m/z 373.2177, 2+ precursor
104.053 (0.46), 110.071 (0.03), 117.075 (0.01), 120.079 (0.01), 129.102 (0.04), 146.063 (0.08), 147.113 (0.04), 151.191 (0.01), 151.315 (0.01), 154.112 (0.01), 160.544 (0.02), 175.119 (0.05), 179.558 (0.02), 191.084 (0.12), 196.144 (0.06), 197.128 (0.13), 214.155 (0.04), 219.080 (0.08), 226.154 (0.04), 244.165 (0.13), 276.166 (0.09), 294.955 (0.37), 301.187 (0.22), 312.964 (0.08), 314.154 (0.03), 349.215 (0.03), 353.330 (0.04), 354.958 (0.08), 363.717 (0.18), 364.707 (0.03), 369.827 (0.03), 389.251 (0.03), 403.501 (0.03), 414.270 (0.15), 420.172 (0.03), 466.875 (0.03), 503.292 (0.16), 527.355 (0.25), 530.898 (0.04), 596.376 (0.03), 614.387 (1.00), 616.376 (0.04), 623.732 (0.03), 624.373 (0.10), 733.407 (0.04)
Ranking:
1. MSLLGPK: 0.99
Calculated mass: 744.4204 Da
Intensity explained: 57%
Bond coverage: 6 of 6
Precursor neutral mass: 744.421 Da
Assignments: immonium M (104.053), y1-H2O (129.102), y1 (147.113), a2 (191.084), b2 (219.080), y2-H2O (226.154), y2 (244.165), y3 (301.187), b3-H2O (314.154), precursor-NH3(2+) (364.707), y4 (414.270), y5 (527.355), y6-H2O (596.376), y6 (614.387)

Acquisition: Conditions of this sample: run type: standard. The experiment used HCD for fragmentation. Source: synthetic peptides.